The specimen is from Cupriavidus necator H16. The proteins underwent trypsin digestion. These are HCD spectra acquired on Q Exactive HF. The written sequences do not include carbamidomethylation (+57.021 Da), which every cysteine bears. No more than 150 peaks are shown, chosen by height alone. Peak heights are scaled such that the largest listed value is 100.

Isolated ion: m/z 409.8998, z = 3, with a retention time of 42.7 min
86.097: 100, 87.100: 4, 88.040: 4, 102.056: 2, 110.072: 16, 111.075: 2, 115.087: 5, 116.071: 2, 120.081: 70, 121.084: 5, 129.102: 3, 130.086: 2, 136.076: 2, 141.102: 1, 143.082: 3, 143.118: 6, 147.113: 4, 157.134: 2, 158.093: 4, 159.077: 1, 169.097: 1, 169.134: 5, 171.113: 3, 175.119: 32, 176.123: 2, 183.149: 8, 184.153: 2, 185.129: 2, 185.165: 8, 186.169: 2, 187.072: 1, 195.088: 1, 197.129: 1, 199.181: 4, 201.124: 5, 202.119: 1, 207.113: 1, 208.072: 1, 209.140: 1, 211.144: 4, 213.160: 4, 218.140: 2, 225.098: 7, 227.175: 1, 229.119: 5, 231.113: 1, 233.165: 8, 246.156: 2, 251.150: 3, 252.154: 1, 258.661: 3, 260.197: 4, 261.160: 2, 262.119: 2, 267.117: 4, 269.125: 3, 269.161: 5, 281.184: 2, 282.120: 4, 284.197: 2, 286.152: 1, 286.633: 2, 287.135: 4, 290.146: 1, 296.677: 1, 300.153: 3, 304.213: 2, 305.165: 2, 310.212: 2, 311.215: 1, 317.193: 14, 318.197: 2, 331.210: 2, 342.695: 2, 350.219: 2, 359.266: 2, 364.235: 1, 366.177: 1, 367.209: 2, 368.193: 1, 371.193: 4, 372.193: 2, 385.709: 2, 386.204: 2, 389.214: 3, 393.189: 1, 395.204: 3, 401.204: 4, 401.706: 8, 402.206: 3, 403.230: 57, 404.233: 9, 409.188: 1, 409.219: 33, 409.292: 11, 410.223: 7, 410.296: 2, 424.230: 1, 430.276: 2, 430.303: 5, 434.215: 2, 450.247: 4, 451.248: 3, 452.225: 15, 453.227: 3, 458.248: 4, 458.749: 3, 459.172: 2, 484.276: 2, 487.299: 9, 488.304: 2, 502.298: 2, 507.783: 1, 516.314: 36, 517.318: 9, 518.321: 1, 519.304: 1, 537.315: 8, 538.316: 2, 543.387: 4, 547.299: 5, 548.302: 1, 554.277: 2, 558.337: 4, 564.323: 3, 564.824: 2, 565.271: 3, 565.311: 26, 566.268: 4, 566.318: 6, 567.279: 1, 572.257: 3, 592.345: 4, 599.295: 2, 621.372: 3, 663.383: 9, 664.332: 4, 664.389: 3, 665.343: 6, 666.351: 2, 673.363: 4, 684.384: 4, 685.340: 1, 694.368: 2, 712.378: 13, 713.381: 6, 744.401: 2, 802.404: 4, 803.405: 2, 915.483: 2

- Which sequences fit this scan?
  SHGLGLFIVER
Reliability: 99%

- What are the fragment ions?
  m/z 175.119: y1
m/z 403.230: y3
m/z 202.119: y3(2+)
m/z 516.314: y4
m/z 258.661: y4(2+)
m/z 663.383: y5
m/z 502.298: y9(2+)
m/z 225.098: b2
m/z 282.120: b3
m/z 395.204: b4
m/z 452.225: b5
m/z 565.311: b6
m/z 712.378: b7
m/z 158.093: y1-NH3
m/z 286.152: y2-H2O
m/z 287.135: y2-NH3
m/z 386.204: y3-NH3
m/z 434.215: b5-H2O
m/z 547.299: b6-H2O
m/z 694.368: b7-H2O
m/z 367.209: a4
m/z 424.230: a5
m/z 537.315: a6
m/z 684.384: a7
m/z 143.118: internal GL-CO
m/z 171.113: internal GL
m/z 185.165: internal IV-CO
m/z 195.088: internal HG
m/z 201.124: internal VE-CO
m/z 213.160: internal IV
m/z 229.119: internal VE
m/z 233.165: internal LF-CO
m/z 261.160: internal LF
m/z 284.197: internal LGL
m/z 86.097: L/I immonium
m/z 102.056: E immonium
m/z 110.072: H immonium
m/z 120.081: F immonium
m/z 87.100: L/I immonium M+1
m/z 111.075: H immonium M+1
m/z 121.084: F immonium M+1
m/z 176.123: y1 M+1
m/z 186.169: internal IV-CO M+1
m/z 404.233: y3 M+1
m/z 453.227: b5 M+1
m/z 517.318: y4 M+1
m/z 518.321: y4 M+2
m/z 538.316: a6 M+1
m/z 548.302: b6-H2O M+1
m/z 566.318: b6 M+1
m/z 664.389: y5 M+1
m/z 713.381: b7 M+1

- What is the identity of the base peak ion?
  The signal at m/z 86.097 is annotated L/I immonium: the immonium ion of leucine or isoleucine.